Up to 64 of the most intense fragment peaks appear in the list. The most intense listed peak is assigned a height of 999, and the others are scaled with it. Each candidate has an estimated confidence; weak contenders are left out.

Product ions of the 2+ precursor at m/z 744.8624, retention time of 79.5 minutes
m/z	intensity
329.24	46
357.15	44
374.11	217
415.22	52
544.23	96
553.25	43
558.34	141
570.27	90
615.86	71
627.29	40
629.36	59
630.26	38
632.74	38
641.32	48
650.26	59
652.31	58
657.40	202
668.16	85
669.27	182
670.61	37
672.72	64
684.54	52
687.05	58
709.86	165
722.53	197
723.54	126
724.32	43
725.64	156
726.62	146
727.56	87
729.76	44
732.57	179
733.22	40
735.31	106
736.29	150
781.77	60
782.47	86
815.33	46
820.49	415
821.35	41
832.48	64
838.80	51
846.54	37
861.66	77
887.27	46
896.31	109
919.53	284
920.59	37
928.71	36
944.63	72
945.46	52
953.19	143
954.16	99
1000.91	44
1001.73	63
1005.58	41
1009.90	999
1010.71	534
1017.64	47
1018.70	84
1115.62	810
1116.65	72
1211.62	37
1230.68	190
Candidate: (cam)-SNDPVVYLEHMK
Posterior probability: 80%
Runners-up: none of these - 20%
Measured neutral mass: 1487.710 Da
Peak assignments:
- 357.15: b3-NH3
- 374.11: b3
- 415.22: y3
- 544.23: y4
- 553.25: b5-NH3
- 558.34: y9 2+
- 570.27: b5
- 615.86: y10 2+
- 641.32: a6
- 652.31: b6-NH3
- 657.40: y5
- 669.27: b6
- 815.33: b7-NH3
- 820.49: y6
- 821.35: y6 isotope
- 832.48: b7
- 919.53: y7
- 920.59: y7 isotope
- 945.46: b8
- 1018.70: y8
- 1115.62: y9
- 1116.65: y9 isotope
- 1211.62: b10
- 1230.68: y10

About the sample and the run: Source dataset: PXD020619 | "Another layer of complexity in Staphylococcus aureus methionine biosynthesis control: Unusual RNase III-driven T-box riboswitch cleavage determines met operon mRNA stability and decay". The analysed material came from Staphylococcus aureus subsp. aureus str. Newman. Sample conditions: strain: Newman; material: cells; medium: chemically defined medium without methionine; treatment: methionine addition after methionine deprivation; dose: 10 mM methionine; time: 60 min after methionine addition; method: Orbitrap Elite, label-free. The enzyme used for digestion was trypsin. Fragmentation used: CID. Expect fragment mass errors of up to 0.5 m/z.